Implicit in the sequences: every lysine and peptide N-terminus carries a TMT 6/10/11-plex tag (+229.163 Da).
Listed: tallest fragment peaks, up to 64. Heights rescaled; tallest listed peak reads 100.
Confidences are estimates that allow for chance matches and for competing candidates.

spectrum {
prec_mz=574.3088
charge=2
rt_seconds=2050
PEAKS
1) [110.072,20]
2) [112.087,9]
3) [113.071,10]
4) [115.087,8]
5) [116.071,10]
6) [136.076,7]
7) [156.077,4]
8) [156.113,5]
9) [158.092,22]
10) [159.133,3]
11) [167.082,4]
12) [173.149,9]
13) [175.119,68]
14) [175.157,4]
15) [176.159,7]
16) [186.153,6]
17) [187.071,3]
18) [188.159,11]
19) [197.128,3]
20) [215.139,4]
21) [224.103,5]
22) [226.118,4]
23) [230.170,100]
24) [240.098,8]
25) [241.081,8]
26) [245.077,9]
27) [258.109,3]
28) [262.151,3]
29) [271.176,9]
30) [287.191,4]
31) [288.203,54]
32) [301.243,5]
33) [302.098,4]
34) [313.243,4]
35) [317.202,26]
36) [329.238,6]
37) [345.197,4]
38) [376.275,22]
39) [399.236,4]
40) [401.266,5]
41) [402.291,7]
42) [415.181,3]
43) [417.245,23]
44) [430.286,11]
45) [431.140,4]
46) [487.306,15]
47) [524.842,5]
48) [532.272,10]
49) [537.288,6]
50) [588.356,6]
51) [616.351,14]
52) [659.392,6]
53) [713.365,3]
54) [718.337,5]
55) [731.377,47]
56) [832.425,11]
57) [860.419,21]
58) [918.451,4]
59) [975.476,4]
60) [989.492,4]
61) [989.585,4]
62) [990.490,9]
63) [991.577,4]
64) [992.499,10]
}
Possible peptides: {"SIGEDEIR": 0.45, "SLGEDEIR": 0.45}
I/L variants: identical fragment masses.
Fragment ions (first sequence):
- 175.119: y(1)
- 288.203: y(2)
- 417.245: y(3)
- 532.272: y(4)
- 718.337: y(6)
- 317.202: b(1)
- 430.286: b(2)
- 487.306: b(3)
- 616.351: b(4)
- 731.377: b(5)
- 860.419: b(6)
- 158.092: y(1)-NH3
- 271.176: y(2)-NH3
- 399.236: y(3)-H2O
- 713.365: b(5)-H2O
- 402.291: a(2)
- 588.356: a(4)
- 832.425: a(6)
- 187.071: internal-GE
- 245.077: internal-ED
- 302.098: internal-GED
- 415.181: internal-IGED
- 431.140: internal-GEDE
- 112.087: Imm-R-NH3
- 230.170: intact tag

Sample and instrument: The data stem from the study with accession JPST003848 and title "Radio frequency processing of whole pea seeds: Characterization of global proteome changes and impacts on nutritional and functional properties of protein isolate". The sample material stems from Lathyrus oleraceus subsp. oleraceus. Conditions of this sample: material: seed protein isolate. Peptides were generated by digestion with trypsin. The instrument in this experiment was Q Exactive; ions were fragmented by HCD.